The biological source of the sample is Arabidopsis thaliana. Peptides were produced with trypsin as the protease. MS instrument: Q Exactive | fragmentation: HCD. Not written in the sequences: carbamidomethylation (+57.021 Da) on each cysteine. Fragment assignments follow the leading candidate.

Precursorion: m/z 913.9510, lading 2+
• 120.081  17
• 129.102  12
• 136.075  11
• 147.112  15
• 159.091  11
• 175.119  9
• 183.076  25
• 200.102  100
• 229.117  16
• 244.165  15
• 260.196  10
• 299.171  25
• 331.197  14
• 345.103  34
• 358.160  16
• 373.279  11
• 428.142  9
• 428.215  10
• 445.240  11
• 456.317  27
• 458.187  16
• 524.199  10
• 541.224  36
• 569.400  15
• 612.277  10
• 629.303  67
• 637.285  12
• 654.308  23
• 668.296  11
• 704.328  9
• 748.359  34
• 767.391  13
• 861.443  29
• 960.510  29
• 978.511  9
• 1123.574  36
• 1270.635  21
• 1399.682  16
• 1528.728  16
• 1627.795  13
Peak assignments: 120.081 [immonium F], 129.102 [y(1)-H2O], 136.075 [immonium Y], 147.112 [y(1)], 159.091 [immonium W], 183.076 [b(2)-NH3], 200.102 [b(2)], 229.117 [internal-VE], 244.165 [y(2)], 299.171 [b(3)], 331.197 [y(3)], 358.160 [internal-VEE], 428.215 [b(4)], 445.240 [y(4)], 629.303 [y(5)-H2O], 704.328 [b(6)], 748.359 [y(6)], 861.443 [y(7)], 960.510 [y(8)], 1123.574 [y(9)], 1270.635 [y(10)], 1399.682 [y(11)], 1528.728 [y(12)], 1627.795 [y(13)]
Peptide matches: {"AQVEEFYVITW(+15.99)NSPK": 0.75}
Precursor neutral mass: 1825.887 Da